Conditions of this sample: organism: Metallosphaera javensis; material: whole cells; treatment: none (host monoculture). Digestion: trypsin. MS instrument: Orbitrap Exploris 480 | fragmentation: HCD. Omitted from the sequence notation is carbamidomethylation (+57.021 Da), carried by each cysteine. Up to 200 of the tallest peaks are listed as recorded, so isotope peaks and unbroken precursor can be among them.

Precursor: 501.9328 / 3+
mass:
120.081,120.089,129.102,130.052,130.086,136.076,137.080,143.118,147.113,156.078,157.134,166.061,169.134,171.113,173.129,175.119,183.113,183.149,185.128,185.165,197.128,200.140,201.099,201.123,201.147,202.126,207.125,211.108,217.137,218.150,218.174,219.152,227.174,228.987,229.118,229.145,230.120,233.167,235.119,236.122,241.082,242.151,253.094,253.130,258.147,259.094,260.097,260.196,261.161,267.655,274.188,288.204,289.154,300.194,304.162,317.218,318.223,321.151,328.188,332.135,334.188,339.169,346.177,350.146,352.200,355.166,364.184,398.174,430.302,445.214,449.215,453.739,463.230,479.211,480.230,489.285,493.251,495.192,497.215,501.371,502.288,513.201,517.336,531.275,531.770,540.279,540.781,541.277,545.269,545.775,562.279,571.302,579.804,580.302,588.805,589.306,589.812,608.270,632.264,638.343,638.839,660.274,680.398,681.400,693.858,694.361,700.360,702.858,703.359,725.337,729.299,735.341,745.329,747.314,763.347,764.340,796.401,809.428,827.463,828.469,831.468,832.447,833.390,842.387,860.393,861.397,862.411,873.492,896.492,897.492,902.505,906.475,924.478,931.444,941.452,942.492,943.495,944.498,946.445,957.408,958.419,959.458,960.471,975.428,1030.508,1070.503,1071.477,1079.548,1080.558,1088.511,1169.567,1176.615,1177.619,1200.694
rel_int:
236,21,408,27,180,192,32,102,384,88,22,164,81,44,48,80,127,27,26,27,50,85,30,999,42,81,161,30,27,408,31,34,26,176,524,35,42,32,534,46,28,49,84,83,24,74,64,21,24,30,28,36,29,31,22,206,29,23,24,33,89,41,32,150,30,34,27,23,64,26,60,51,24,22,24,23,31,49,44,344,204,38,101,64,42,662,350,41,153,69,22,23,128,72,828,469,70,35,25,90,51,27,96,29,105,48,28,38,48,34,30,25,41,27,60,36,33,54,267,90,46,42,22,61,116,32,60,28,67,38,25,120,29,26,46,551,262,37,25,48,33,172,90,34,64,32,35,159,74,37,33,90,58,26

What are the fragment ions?
147.113: y1 +K
218.150: y2 +A
317.218: y3 +V
430.302: y4 +I
517.336: y5 +S
680.398: y6 +Y
827.463: y7 +F
942.492: y8 +N[Deamidated]
1079.548: y9 +H
540.279: y9^2+
1176.615: y10 +P
588.805: y10^2+
638.343: y11^2+ +V
702.858: y12^2+ +E
229.118: b2 +VE
328.188: b3 +V
339.169: b6^2+ +PHN[Deamidated]
129.102: y1-H2O
130.086: y1-NH3
200.140: y2-H2O
924.478: y8-H2O
463.230: y8-NH3^2+
531.275: y9-H2O^2+
531.770: y9-NH3^2+
579.804: y10-H2O^2+
693.858: y12-H2O^2+
211.108: b2-H2O
1169.567: b10-H2O
201.123: a2
300.194: a3
143.118: int. VA-CO
169.134: int. VP-CO
171.113: int. VA
197.128: int. VP
207.125: int. PH-CO
235.119: int. PH
253.094: int. HN[Deamidated]
334.188: int. VPH
346.177: int. YSI-H2O
350.146: int. PHN[Deamidated]
364.184: int. YSI
398.174: int. FYS
449.215: int. VPHN[Deamidated]
497.215: int. PHN[Deamidated]F
513.201: int. N[Deamidated]FYS
660.274: int. PHN[Deamidated]FY
747.314: int. PHN[Deamidated]FYS
120.081: imm(F)
136.076: imm(Y)
137.080: imm(Y) isotope
202.126: a2 isotope
219.152: y2 isotope
230.120: b2 isotope
236.122: int. PH isotope
318.223: y3 isotope
540.781: y9^2+ isotope
580.302: y10-H2O^2+ isotope
589.306: y10^2+ isotope
589.812: y10^2+ 2nd isotope
638.839: y11^2+ isotope
681.400: y6 isotope
694.361: y12-H2O^2+ isotope
703.359: y12^2+ isotope
828.469: y7 isotope
943.495: y8 isotope
944.498: y8 2nd isotope
1080.558: y9 isotope
1177.619: y10 isotope

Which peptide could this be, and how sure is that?
VEVPHN[Deamidated]FYSIVAK
ID confidence: very strong